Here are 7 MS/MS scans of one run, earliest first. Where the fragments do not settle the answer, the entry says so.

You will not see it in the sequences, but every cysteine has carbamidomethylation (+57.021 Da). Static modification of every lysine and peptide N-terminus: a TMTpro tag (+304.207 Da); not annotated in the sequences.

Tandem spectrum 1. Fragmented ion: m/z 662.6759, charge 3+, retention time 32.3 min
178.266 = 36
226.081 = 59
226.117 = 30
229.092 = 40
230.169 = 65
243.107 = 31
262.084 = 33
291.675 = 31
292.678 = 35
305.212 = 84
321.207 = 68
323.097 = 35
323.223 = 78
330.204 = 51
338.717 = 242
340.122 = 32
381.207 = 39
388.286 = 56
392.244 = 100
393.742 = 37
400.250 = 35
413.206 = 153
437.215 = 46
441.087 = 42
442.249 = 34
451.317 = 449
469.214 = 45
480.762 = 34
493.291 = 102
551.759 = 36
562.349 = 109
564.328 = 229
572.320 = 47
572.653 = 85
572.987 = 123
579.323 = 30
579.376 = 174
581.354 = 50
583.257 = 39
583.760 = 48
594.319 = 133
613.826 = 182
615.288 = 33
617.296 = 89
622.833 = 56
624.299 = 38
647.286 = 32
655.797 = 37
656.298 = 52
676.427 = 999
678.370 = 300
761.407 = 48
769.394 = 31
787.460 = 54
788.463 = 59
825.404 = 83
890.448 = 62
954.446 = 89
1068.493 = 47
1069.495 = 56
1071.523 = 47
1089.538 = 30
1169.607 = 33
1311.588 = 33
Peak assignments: y3 = 676.427; y1 = 451.317; b4 = 678.370; y3++ = 338.717; b3 = 564.328; y2 = 579.376; y2-NH3 = 562.349; b2 = 493.291; b1 = 392.244; b6 = 954.446; intact tag = 305.212; b5 = 825.404; b6-CH4SO = 890.448; b7 isotope = 1069.495; y4-NH3 = 787.460; y3-NH3++ = 330.204; b5-CH4SO = 761.407; b7 = 1068.493; int NN = 229.092; int NM[+15.9949] = 262.084; int NQ = 243.107; int QP = 226.117
Possible peptides:
1) STANM[+15.9949]ENNQPQK 99%
Calculated monoisotopic mass: 1985.0133 Da | Intensity explained: 60% | Cleavages seen: 10 of 11 | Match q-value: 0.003

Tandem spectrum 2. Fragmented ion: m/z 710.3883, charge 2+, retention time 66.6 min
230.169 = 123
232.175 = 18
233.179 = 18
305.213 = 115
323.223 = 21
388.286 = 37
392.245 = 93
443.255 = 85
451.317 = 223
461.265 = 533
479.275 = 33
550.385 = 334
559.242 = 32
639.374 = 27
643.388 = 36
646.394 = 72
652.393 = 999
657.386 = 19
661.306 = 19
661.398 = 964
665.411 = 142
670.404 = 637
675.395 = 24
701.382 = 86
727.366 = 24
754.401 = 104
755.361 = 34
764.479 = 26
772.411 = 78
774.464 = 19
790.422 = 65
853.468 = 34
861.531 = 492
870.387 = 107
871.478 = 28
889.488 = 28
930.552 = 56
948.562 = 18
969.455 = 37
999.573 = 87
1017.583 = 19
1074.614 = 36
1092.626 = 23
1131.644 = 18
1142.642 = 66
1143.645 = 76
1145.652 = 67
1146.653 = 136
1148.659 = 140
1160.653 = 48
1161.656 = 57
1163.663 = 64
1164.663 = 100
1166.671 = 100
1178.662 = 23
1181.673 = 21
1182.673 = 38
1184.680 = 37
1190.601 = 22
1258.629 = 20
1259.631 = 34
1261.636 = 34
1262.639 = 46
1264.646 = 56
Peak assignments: prec-H3PO4++ = 661.398; b2-H3PO4 = 461.265; y5 = 861.531; y2 = 550.385; y1 = 451.317; y3 = 665.411; intact tag = 305.213; b5 = 870.387; b1 = 392.245; prec-H2O++ = 701.382; b5-H3PO4 = 772.411; y6-H3PO4 = 930.552; b6 = 969.455; b4 = 755.361; b2 = 559.242; b6-H3PO4 = 871.478; y4 = 764.479; a4 = 727.366; b4-H3PO4 = 657.386
Possible peptides:
1) SS[+79.9663]PVDVK 75%
2) something else 25%

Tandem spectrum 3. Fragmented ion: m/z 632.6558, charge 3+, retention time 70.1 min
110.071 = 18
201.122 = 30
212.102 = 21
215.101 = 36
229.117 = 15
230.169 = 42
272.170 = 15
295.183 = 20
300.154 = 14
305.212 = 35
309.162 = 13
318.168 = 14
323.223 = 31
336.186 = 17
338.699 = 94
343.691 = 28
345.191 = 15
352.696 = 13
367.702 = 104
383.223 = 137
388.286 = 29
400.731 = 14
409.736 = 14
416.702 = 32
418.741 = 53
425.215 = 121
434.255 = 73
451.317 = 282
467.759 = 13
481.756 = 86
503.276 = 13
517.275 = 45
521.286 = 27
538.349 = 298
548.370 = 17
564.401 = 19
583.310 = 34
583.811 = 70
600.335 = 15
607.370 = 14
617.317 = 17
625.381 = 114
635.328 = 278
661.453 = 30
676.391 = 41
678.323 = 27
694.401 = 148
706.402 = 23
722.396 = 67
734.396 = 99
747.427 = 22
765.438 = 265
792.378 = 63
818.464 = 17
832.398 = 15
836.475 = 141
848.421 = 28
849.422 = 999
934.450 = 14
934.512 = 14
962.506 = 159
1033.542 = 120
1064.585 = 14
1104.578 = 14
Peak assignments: b5 = 849.422; y2 = 538.349; y1 = 451.317; b3 = 635.328; y5-H3PO4 = 765.438; b6 = 962.506; y4-H3PO4 = 694.401; y6-H3PO4 = 836.475; y5-H3PO4++ = 383.223; b7 = 1033.542; y3 = 625.381; b4 = 734.396; b1 = 434.255; y4 = 792.378; y6-H3PO4++ = 418.741; int VD = 215.101; intact tag = 305.212; int DI-CO = 201.122; b2 = 521.286; a4 = 706.402; b3-H2O = 617.317; b5-NH3 = 832.398; int DI = 229.117; y8-H3PO4 = 1064.585; b8 = 1104.578; a6 = 934.512; y6 = 934.450; y3-H2O = 607.370; int DIA = 300.154; b2-H2O = 503.276
Possible peptides:
1) ESNVDIAAS[+79.9663]SSK 95%
Calculated monoisotopic mass: 1894.9534 Da | Intensity explained: 75% | Cleavages seen: 11 of 11 | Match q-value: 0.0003

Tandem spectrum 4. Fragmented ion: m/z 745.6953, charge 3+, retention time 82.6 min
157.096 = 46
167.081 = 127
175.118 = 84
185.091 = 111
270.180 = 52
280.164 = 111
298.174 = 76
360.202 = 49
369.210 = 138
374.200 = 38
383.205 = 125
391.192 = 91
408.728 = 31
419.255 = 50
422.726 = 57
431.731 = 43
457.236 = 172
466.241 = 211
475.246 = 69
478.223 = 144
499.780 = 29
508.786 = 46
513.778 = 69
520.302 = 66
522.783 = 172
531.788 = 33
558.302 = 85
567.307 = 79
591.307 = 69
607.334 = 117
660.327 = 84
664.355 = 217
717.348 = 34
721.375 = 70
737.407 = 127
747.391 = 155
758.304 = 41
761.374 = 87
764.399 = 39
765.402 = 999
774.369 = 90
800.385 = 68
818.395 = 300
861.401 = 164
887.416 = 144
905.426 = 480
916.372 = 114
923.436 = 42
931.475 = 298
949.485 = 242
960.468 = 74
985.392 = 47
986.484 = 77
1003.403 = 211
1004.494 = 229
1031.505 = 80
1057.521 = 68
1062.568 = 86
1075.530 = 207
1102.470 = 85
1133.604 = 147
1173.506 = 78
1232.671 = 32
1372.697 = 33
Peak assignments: b5 = 765.402; y9-H3PO4 = 905.426; y8-H3PO4 = 818.395; b7-H2O = 931.475; b7 = 949.485; y10-H3PO4 = 1004.494; b4 = 664.355; y9 = 1003.403; y11-H3PO4 = 1075.530; b5-H2O = 747.391; b9 = 1133.604; y4 = 478.223; int PSIA = 369.210; int PS-H2O = 167.081; a5 = 737.407; b3 = 607.334; y8 = 916.372; int PS = 185.091; int PSI-H2O = 280.164; y3 = 391.192; y7-H3PO4 = 761.374; b8 = 1062.568; y10 = 1102.470; y6-H3PO4 = 660.327; y1 = 175.118; y11 = 1173.506; int PSI = 298.174; y5 = 591.307; b2 = 520.302; b1 = 419.255; y9-H2O = 985.392; int PS-CO = 157.096; y6 = 758.304; y14-H3PO4 = 1372.697; b10 = 1232.671
Possible peptides:
1) NTSGTPSIAVSGTS[+79.9663]LSSER 98%
Calculated monoisotopic mass: 2234.0752 Da | Intensity explained: 71% | Cleavages seen: 15 of 18 | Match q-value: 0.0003

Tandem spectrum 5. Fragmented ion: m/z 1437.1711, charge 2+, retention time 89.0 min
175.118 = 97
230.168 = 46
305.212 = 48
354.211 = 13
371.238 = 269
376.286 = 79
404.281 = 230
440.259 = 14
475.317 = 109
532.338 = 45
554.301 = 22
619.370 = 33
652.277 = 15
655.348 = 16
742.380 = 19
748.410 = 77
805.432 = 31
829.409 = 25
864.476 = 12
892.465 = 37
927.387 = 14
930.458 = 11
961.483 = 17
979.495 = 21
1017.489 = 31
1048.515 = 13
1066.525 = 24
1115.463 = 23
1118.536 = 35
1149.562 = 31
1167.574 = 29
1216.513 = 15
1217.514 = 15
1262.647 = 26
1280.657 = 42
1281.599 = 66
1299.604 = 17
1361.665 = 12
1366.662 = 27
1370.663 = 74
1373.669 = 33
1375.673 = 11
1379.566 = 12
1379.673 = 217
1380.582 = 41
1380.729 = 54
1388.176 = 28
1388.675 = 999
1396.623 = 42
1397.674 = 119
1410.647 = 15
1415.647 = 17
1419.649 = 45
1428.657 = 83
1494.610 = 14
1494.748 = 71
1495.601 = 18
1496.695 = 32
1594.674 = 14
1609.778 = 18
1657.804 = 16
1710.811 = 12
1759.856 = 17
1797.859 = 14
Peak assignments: y3 = 371.238; b1 = 404.281; b2 = 475.317; y1 = 175.118; prec-NH3++ = 1428.657; a1 = 376.286; b5 = 748.410; b13 = 1494.748; y13-H3PO4 = 1281.599; intact tag = 305.212; b3 = 532.338; y14-H3PO4 = 1396.623; b11 = 1280.657; b7 = 892.465; y12-H3PO4 = 1118.536; b4 = 619.370; b6 = 805.432; y11-H3PO4 = 1017.489; b10-H2O = 1149.562; b10 = 1167.574; prec-H3PO4++ = 1388.176; b11-H2O = 1262.647; y9-H3PO4 = 829.409; b9 = 1066.525; y11 = 1115.463; y6-H3PO4 = 554.301; b8 = 979.495; y8-H3PO4 = 742.380; y14 isotope = 1495.601; b8-H2O = 961.483; b14 = 1657.804; y7-H3PO4 = 655.348; y12 isotope = 1217.514; y6 = 652.277; y12 = 1216.513; y4-H3PO4 = 440.259; y9 = 927.387; y14 = 1494.610; y3-NH3 = 354.211; b9-H2O = 1048.515; y13 = 1379.566; y10-H3PO4 = 930.458
Possible peptides:
1) VAGSEGSSSTLVDYTSTSSTGGS[+79.9663]PVR 98%
Calculated monoisotopic mass: 2872.3300 Da | Intensity explained: 50% | Cleavages seen: 19 of 25 | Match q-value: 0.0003

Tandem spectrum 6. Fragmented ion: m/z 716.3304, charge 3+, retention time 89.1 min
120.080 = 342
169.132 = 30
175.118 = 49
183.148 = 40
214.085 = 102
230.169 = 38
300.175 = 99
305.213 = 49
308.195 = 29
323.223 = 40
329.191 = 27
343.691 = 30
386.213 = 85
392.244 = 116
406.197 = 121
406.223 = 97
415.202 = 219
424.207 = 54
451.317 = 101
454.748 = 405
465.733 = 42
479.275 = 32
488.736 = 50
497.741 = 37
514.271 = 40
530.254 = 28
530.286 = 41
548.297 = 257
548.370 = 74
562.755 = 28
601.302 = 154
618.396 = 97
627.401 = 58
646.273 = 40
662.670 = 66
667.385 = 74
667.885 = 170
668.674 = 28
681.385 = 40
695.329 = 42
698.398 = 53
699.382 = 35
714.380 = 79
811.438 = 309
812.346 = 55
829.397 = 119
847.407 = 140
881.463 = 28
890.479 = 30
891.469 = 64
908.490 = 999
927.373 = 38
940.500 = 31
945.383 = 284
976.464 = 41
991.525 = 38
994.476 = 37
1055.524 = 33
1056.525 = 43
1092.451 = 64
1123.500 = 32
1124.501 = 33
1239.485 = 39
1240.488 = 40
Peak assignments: y9 = 908.490; y9++ = 454.748; F immonium = 120.080; y8 = 811.438; b6 = 945.383; b3-H3PO4 = 548.297; y6 = 601.302; b6-H3PO4 = 847.407; b1 = 392.244; y8++ = 406.223; y4 = 386.213; y7 = 714.380; b7 = 1092.451; y9-NH3 = 891.469; b5-H2O = 812.346; intact tag = 305.213; y1 = 175.118; y10 isotope = 1056.525; b8 isotope = 1240.488; b3 = 646.273; y5 = 514.271; b8 = 1239.485; y10-CH4SO = 991.525; b6-H2O = 927.373; b7-H3PO4 = 994.476; y10 = 1055.524; b2 = 479.275; y9-H2O = 890.479; int PPL = 308.195; y3 = 329.191
Possible peptides:
1) SSS[+79.9663]PSDFM[+15.9949]PPLSQGPGR 95%
Calculated monoisotopic mass: 2145.9727 Da | Intensity explained: 65% | Cleavages seen: 13 of 16 | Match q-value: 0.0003

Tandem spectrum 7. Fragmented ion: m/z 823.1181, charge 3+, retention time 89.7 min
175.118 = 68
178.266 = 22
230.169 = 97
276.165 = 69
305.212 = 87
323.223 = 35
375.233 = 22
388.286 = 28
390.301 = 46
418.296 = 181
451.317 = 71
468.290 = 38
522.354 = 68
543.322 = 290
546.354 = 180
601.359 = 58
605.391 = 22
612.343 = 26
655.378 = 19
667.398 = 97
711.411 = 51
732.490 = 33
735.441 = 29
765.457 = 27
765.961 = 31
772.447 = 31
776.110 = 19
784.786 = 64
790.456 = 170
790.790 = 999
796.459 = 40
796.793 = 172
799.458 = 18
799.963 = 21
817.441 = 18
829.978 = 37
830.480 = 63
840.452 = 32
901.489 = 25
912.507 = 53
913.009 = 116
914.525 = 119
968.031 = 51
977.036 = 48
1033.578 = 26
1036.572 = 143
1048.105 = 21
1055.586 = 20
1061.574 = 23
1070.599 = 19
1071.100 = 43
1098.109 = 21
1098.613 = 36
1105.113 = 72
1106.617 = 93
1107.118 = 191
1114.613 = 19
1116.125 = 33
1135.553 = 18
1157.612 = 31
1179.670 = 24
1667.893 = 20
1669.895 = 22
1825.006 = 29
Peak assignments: y5 = 543.322; b1 = 418.296; b2 = 546.354; prec-H3PO4+++ = 790.456; y10-H3PO4 = 1036.572; b6++ = 667.398; intact tag = 305.212; y2 = 276.165; y1 = 175.118; b9++ isotope = 830.480; y14-H3PO4++ = 912.507; y7-H3PO4 = 711.411; a1 = 390.301; b9++ = 829.978; y8-H3PO4 = 840.452; b4 = 772.447; b8++ isotope = 765.961; b8++ = 765.457; y6-H3PO4 = 612.343; b5 = 901.489; y3 = 375.233; y12-H3PO4++ isotope = 799.963; prec-NH3+++ = 817.441; y12-H3PO4++ = 799.458
Possible peptides:
1) IQPEEKPVEVS[+79.9663]PAVTR 99%
Calculated monoisotopic mass: 2466.3380 Da | Intensity explained: 38% | Cleavages seen: 11 of 15 | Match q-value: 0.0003

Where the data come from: Recorded for this sample: fraction: 6. Proteins were subjected to digestion with trypsin. The fragments were produced by HCD.